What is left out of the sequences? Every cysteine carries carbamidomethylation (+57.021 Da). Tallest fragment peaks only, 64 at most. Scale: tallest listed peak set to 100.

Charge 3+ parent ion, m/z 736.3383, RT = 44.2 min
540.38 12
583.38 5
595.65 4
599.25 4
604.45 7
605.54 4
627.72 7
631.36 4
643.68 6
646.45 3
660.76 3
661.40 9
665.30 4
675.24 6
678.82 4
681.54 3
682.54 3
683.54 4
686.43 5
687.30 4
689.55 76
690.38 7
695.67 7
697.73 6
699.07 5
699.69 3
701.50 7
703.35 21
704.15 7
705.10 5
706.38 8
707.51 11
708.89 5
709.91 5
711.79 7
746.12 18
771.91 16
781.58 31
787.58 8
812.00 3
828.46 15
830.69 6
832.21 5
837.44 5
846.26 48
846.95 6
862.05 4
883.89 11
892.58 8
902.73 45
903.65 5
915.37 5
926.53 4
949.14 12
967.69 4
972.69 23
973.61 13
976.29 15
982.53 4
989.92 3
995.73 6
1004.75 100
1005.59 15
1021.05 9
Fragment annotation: 540.38 = y8^2; 689.55 = y11^2 +GLQ; 746.12 = y12^2 +L; 781.58 = y13^2 +A; 846.26 = y14^2 +E; 902.73 = y15^2 +L; 976.29 = y16^2 +M[Oxidation]; 1004.75 = y17^2 +G
Shortlist:
1. AQGM[Oxidation]LEALGLQPSERDCCR [0.99]
Formula: C87H147N29O32S3 | Explained intensity: 48% | Backbone bonds with an ion: 8 of 18 | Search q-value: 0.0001 | Measured neutral mass: 2205.993 Da | Residues whose order the peaks leave open: A1-Q2, G9-Q11, P12-R19

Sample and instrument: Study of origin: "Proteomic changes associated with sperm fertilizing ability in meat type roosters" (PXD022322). The sample analysed here came from Gallus gallus. Recorded for this sample: material: spermatozoa. Digest: trypsin. The instrument was LTQ Orbitrap Velos. Fragments were measured at unit resolution, so match them within 0.5 m/z.